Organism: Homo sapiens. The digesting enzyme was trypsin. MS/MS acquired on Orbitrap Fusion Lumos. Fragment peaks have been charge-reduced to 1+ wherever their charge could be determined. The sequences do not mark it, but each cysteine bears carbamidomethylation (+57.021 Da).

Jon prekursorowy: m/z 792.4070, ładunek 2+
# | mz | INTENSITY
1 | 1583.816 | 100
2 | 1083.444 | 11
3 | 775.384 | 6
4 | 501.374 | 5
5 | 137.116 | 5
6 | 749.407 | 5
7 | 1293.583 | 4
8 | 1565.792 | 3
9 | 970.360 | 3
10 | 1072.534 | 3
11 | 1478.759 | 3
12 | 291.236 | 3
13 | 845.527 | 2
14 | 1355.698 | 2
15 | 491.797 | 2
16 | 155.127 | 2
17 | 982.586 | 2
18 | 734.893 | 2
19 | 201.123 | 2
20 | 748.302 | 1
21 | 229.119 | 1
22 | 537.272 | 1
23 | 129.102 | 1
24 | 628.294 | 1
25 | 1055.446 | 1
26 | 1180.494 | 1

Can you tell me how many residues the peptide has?
Number of residues: 13.

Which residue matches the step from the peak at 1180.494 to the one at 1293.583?
The step is 113.089; leucine or isoleucine (L/I) has residue mass 113.084 and matches it.

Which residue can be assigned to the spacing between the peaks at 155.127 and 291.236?
Here the gap is 136.109, a match for lysine (K) with a heavy SILAC label with its residue mass of 136.109.

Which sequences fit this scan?
DLEEDHACIPIK(+8.01)K(+8.01)
Est. probability: 99%

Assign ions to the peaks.
mz,ion
155.13,y1
291.24,y2
501.37,y4
845.53,y7
982.59,y8
491.80,y8++
1355.70,y11
734.89,y12++
229.12,b2
970.36,b8
1083.44,b9
1180.49,b10
1293.58,b11
137.12,y1-H2O
201.12,a2
1055.45,a9
1583.82,precursor

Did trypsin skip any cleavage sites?
No site was missed.

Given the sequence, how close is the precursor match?
Error in ppm: -0.1 (calculated m/z 792.4071).

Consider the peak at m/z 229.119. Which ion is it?
m/z 229.119 represents b2, namely the first 2 residues (DL), charge 1+.

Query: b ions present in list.
b2, b8, b9, b10 and b11.